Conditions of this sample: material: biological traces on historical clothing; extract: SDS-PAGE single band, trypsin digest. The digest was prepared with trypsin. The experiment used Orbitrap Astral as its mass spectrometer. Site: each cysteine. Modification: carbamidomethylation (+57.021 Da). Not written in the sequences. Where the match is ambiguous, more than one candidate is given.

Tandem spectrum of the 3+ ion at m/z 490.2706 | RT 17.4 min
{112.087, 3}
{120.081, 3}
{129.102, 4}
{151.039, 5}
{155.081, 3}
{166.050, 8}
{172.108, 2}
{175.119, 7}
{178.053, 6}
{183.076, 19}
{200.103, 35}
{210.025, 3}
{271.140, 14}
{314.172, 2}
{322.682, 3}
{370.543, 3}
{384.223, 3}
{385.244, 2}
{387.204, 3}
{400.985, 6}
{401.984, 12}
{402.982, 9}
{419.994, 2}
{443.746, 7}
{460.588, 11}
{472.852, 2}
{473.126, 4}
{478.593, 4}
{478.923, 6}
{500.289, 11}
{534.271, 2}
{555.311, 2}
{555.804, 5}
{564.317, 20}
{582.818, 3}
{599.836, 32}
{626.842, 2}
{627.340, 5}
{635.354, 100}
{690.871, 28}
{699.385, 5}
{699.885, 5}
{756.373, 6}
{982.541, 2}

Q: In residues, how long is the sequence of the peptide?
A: Length: 13 residues.

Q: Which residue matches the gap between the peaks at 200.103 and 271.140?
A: Between the peaks lies a gap of 71.037, matching alanine (A), for which the residue mass is 71.037.

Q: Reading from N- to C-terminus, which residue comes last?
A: Arginine, i.e. R.

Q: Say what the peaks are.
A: 175.12 is y1+; 322.68 is y5++; 387.20 is y6++; 443.75 is y7++; 500.29 is y8++; 564.32 is y9++; 599.84 is y10++; 635.35 is y11++; 699.39 is y12++; 200.10 is b2+; 271.14 is b3+; 314.17 is y5-NH3++; 756.37 is y6-NH3+; 982.54 is y8-NH3+; 555.31 is y9-H2O++; 555.80 is y9-NH3++; 626.84 is y11-NH3++; 690.87 is y12-NH3++; 183.08 is b2-NH3+; 172.11 is a2+; 384.22 is internal AAQL; 112.09 is immonium R-NH3; 699.89 is y12++ M+1

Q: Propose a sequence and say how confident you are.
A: AQAAQLIEQANRR
Confidence: secure